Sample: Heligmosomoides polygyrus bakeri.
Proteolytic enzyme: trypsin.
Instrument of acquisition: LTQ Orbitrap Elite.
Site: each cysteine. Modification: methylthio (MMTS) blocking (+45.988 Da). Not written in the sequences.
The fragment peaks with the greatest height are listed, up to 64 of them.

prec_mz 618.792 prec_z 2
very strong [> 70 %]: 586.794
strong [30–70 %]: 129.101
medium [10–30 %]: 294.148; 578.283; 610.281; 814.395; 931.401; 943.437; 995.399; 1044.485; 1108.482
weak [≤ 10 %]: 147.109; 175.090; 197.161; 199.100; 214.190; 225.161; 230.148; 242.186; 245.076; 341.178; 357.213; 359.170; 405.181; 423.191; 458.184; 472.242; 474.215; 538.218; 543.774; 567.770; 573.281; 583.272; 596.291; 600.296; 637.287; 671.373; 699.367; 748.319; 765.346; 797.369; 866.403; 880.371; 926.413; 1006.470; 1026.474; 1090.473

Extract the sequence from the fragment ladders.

With m/z 618.792 and charge 2+, the precursor has a neutral mass of 1235.569 Da.

We read the y series from the C-terminus, starting from water plus a proton (19.018):
y2 294.148: +275.130 = a gap consistent with F + Q, or K + M(+15.99)
y3 423.191: +129.043 = E
y4 538.218: +115.027 = D
y5 637.287: +99.069 = V
y6 765.346: +128.059 = Q
y7 880.371: +115.025 = D
y8 995.399: +115.028 = D
y9 1108.482: +113.083 = L/I
MH+ - last y ion: 128.09 = K

The b series goes from the N-terminus, and its starting value is a proton (1.007):
b2 242.186: +241.179 = a gap consistent with K + L/I
b3 357.213: +115.027 = D
b4 472.242: +115.029 = D
b5 600.296: +128.054 = Q
b6 699.367: +99.071 = V
b7 814.395: +115.028 = D
b8 943.437: +129.042 = E
b9 1090.473: +147.036 = M(+15.99)
Last b -> MH+ - H2O (whole peptide): 128.09 = K

The peptide that matches is KLDDQVDEM(ox)K, with a calculated mass of 1235.570 Da. The masses do not tell L from I, so that choice is not read from the ladders.

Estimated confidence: 99%
Fragment matches:
294.15 → y(2)
423.19 → y(3)
538.22 → y(4)
637.29 → y(5)
765.35 → y(6)
880.37 → y(7)
995.40 → y(8)
1108.48 → y(9)
242.19 → b(2)
357.21 → b(3)
472.24 → b(4)
600.30 → b(5)
699.37 → b(6)
814.40 → b(7)
943.44 → b(8)
1090.47 → b(9)
129.10 → y(1)-H2O
230.15 → y(2)-CH4SO
405.18 → y(3)-H2O
748.32 → y(6)-NH3
931.40 → y(8)-CH4SO
1044.49 → y(9)-CH4SO
225.16 → b(2)-NH3
583.27 → b(5)-NH3
341.18 → b(6)-H2O^2
797.37 → b(7)-NH3
926.41 → b(8)-NH3
1026.47 → b(9)-CH4SO
214.19 → a(2)
671.37 → a(6)
586.79 → precursor-CH4SO^2
610.28 → precursor-NH3^2
245.08 → int(DE)